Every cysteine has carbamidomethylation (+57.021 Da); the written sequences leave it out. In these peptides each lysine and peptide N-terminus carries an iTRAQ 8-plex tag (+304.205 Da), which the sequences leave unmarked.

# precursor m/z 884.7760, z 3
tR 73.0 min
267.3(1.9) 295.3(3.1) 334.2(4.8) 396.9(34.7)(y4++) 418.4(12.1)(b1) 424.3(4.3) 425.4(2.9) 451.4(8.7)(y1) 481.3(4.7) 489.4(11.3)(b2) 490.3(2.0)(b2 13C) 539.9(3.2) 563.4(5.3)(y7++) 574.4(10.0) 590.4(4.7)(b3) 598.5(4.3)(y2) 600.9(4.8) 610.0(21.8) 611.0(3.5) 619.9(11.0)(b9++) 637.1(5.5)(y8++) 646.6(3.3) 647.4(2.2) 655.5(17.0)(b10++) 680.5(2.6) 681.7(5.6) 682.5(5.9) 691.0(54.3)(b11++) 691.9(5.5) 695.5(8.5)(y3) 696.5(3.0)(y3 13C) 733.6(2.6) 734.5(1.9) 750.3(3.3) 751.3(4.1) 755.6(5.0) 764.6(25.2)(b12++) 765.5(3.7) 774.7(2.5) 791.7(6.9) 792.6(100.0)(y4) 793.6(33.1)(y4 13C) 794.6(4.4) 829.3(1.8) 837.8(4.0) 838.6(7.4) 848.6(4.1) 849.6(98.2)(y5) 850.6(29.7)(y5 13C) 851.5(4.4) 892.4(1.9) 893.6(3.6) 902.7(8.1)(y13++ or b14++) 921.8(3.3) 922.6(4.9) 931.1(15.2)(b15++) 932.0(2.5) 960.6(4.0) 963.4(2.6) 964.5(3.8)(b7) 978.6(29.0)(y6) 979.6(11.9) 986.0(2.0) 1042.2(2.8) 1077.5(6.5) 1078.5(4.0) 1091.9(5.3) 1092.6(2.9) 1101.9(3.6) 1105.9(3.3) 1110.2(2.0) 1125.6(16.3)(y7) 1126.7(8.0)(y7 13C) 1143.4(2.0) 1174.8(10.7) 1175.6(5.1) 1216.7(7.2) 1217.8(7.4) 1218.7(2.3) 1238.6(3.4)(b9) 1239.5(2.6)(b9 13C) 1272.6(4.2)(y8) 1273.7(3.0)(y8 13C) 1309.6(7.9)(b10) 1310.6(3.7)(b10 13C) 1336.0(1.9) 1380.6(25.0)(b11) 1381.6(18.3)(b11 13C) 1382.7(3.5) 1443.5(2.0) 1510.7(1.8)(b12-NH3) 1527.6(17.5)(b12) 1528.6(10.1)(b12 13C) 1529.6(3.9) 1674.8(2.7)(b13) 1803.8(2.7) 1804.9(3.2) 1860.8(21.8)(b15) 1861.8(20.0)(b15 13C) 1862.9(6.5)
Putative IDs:
1. LATGSDDNCAAFFEGPPFK, 99%
Modifications: only the fixed ones | Monoisotopic mass: 2651.3151 Da | Precursor mass error: -3.4 ppm | Cleavages seen: 14 of 18

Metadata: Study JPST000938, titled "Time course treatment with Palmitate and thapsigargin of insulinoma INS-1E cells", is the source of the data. Sample origin: Rattus rattus. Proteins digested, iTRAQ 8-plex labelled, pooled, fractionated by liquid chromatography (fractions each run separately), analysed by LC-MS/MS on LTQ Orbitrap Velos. The sample: material: INS-1E insulinoma cells; strain: INS-1E. Digestion protease: trypsin. Instrument = LTQ Orbitrap Velos; fragmentation = CID. Fragment tolerance: 0.5 m/z.